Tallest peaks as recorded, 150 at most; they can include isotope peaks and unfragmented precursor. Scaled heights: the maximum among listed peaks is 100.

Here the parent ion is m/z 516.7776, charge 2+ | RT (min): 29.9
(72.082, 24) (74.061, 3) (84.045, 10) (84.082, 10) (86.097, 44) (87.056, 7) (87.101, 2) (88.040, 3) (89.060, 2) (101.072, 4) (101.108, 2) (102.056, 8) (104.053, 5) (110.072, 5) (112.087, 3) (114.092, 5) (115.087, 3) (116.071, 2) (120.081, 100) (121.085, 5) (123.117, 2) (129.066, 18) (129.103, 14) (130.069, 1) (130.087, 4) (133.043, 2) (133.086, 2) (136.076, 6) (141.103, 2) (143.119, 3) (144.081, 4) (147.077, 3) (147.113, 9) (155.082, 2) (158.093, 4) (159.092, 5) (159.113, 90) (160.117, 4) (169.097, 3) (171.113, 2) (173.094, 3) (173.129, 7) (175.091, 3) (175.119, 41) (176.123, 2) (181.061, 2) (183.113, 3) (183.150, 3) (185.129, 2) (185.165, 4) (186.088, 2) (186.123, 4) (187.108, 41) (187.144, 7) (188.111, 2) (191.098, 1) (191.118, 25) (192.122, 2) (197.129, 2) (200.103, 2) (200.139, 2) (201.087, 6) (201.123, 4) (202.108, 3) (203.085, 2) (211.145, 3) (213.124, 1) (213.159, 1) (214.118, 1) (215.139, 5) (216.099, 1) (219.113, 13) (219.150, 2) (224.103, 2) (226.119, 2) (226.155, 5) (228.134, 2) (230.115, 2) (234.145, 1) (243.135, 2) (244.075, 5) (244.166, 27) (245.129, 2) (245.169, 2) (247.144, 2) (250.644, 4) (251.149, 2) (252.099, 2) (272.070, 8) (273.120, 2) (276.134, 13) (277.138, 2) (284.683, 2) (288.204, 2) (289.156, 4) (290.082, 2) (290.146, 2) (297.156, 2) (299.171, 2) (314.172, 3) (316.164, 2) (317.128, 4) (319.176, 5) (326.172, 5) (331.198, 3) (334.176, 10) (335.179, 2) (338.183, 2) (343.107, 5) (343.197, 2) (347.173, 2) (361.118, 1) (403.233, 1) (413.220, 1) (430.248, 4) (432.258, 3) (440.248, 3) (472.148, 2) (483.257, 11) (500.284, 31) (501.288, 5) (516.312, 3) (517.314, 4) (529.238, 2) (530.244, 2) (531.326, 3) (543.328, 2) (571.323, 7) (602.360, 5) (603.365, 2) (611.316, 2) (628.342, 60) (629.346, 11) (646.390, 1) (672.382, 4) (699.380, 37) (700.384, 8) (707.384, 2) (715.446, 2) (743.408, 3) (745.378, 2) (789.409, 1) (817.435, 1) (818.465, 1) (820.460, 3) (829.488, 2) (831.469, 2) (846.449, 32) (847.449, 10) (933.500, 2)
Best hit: SVFAGAPLDR
Reliability: 99%
Chemical formula: C46H73N13O14
Calculated mass: 1031.5400 Da
Precursor error: +0.6 ppm
Share of listed intensity explained: 67%
Bonds covered: 8 of 9
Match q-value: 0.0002
From protein: Putative transmembrane protein (BN1205_051880, B9QH52)
Precursor neutral mass: 1031.541 Da
What each peak is: y1+ 175.119, y2+ 290.146, y3+ 403.233, y4+ 500.284, y5+ 571.323, y6+ 628.342, y7+ 699.380, y8+ 846.449, b2+ 187.108, b3+ 334.176, b8+ 743.408, y1-NH3+ 158.093, y2-NH3+ 273.120, y4-NH3+ 483.257, y6-NH3+ 611.316, b2-H2O+ 169.097, b3-H2O+ 316.164, a2+ 159.113, int(AG-CO) 101.072, int(AG) 129.066, int(PL-CO) 183.150, int(FA-CO) 191.118, int(AGA) 200.103, int(PL) 211.145, int(FA) 219.113, int(VF-CO) 219.150, int(GAP) 226.119, int(VF) 247.144, int(FAG) 276.134, int(AGAP) 297.156, int(PLD) 326.172, int(FAGA) 347.173, imm V 72.082, imm L/I 86.097, imm D 88.040, imm R-NH3 112.087, imm F 120.081, imm L/I M+1 87.101, imm F M+1 121.085, int(AG) M+1 130.069, a2+ M+1 160.117, y1+ M+1 176.123, b2+ M+1 188.111, int(FA-CO) M+1 192.122, int(FAG) M+1 277.138, b3+ M+1 335.179, y4+ M+1 501.288, y6+ M+1 629.346, y7+ M+1 700.384, y8+ M+1 847.449

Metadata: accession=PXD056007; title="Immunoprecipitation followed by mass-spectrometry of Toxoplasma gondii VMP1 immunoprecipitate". Biological source: Toxoplasma gondii RH. Recorded for this sample: strain: RH TIR1; material: tachyzoites grown in human foreskin fibroblasts; genotype: VMP1 auxin-inducible degron, HA-tagged; treatment: no auxin (IAA); time: 48 h post-infection; extract: anti-HA immunoprecipitate. Digestion protease: trypsin. Acquired on Q Exactive HF with HCD.